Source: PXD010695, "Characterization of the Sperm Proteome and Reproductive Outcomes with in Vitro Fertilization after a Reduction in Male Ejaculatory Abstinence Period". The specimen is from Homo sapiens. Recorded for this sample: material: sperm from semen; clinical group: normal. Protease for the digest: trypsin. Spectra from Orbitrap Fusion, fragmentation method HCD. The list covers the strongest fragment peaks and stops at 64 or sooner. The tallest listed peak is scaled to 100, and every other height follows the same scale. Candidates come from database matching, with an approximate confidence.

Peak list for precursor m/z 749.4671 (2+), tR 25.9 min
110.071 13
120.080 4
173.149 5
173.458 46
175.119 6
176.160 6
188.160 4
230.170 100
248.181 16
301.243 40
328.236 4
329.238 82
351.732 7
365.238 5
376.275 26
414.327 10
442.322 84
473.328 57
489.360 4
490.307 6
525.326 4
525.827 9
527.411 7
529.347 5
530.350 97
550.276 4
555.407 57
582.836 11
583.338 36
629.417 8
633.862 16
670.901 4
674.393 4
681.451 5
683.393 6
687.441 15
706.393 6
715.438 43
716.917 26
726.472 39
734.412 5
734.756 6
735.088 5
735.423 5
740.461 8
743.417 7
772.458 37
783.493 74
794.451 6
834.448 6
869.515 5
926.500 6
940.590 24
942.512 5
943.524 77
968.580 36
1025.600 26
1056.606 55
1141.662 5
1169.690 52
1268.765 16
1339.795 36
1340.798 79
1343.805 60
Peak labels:
376.275 → y1 +K[+229.1629]
473.328 → y2 +P
530.350 → y3 +G
629.417 → y4 +V
726.472 → y5 +P
783.493 → y6 +G
943.524 → y7 +C[+57.0215]
1056.606 → y8 +L
1169.690 → y9 +L
329.238 → b1 +[+229.1629]-V
442.322 → b2 +L
555.407 → b3 +L
715.438 → b4 +C[+57.0215]
772.458 → b5 +G
869.515 → b6 +P
968.580 → b7 +V
1025.600 → b8 +G
926.500 → y7-NH3
301.243 → a1
414.327 → a2
527.411 → a3
687.441 → a4
940.590 → a7
740.461 → precursor-H2O^2
230.170 → cleaved tag
Interpretation: [+229.1629]-VLLC[+57.0215]GPVGPK[+229.1629]
Reliability: 0.99
Calculated monoisotopic mass: 1496.9155 Da; Share of listed intensity explained: 68%; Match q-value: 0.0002; Source protein: ADP-dependent glucokinase (ADPGK, Q9BRR6); Location: 175-184; Organism: Homo sapiens; Measured neutral mass: 1496.920 Da; Order not fixed by the main ion series: none